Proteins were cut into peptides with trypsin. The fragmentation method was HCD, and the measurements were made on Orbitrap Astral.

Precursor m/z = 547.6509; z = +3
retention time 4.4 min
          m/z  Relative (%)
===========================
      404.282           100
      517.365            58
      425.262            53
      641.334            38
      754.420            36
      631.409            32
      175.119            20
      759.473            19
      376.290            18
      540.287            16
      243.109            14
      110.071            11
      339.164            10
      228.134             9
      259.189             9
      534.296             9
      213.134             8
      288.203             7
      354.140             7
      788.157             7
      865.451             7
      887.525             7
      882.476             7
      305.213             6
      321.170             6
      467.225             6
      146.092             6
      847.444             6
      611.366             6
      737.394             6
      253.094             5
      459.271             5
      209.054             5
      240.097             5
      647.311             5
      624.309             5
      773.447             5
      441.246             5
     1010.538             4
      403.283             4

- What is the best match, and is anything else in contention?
  [+304.2071]-VLNQQLTN[+0.9840]HIR
Reliability: 99%

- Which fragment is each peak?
  110.071 imm. H
175.119 y1
213.134 y3^2
228.134 LN internal
243.109 NQ internal
253.094 N[+0.9840]H internal
288.203 y2
305.213 tag ion
321.170 y5^2
354.140 TN[+0.9840]H internal
376.290 a1
404.282 b1
425.262 y3
467.225 LTN[+0.9840]H internal
517.365 b2
540.287 y4
624.309 y5-17
631.409 b3
641.334 y5
737.394 y6-17
754.420 y6
759.473 b4
865.451 y7-17
882.476 y7
887.525 b5
1010.538 y8

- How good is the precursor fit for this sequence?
  theoretical_mz=547.6516; error=-1.3 ppm.

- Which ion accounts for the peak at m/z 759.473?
  m/z 759.473 is labelled b4, which refers to the first 4 residues (VLNQ), charge 1+.